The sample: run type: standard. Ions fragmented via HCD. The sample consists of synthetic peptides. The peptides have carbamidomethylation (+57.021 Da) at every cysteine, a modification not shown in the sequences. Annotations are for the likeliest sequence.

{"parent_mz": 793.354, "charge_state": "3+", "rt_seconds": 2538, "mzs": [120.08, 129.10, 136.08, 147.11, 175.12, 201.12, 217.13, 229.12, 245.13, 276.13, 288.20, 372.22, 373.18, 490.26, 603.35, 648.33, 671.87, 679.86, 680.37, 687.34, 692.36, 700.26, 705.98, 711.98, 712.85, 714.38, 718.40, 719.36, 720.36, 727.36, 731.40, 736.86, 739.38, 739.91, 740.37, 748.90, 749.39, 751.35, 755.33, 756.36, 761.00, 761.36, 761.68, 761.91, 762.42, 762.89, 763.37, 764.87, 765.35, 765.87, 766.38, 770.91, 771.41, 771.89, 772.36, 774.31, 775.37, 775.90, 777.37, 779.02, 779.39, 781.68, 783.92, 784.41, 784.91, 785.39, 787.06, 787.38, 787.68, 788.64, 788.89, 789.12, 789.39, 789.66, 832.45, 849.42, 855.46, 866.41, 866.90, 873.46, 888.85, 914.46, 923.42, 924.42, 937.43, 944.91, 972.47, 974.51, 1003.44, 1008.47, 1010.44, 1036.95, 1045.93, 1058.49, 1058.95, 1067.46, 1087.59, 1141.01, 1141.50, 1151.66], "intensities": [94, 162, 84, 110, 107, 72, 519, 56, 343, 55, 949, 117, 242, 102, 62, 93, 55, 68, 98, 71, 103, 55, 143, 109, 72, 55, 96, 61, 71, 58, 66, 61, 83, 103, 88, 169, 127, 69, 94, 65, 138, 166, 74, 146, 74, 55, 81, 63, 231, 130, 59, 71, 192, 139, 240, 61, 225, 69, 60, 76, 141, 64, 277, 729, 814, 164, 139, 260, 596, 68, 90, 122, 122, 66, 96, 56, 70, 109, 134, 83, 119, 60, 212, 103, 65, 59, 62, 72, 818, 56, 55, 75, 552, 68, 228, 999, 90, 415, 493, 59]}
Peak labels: 175.12 y1 +R, 288.20 y2 +L, 490.26 y4 +SD, 603.35 y5 +L, 731.40 y6 +Q, 832.45 y7 +T, 648.33 y10^2 +RCF, 712.85 y11^2 +E, 866.41 y13^2 +FC, 923.42 y14^2 +N, 1003.44 y15^2 +C, 1067.46 y16^2 +Q, 711.98 y16^3, 1141.01 y17^2 +F, 761.00 y17^3, 245.13 b2 +PF, 373.18 b3 +Q, 700.26 b10^2, 944.91 b14^2, 1045.93 b16^2 +SD, 714.38 y6-NH3, 1058.95 y16-NH3^2, 217.13 a2, 787.68 precursor-NH3^3, 201.12 internal-LS, 229.12 internal-DL, 276.13 internal-FQ, 120.08 Imm-F
Top hit: PFQCNFCERCFTQLSDLR [confident]
PTMs: only the fixed ones | Chemical formula: C101H152N30O31S3 | Explained intensity: 44% | Order not shown by the fragments: F6-C7, R9-C10, S15-D16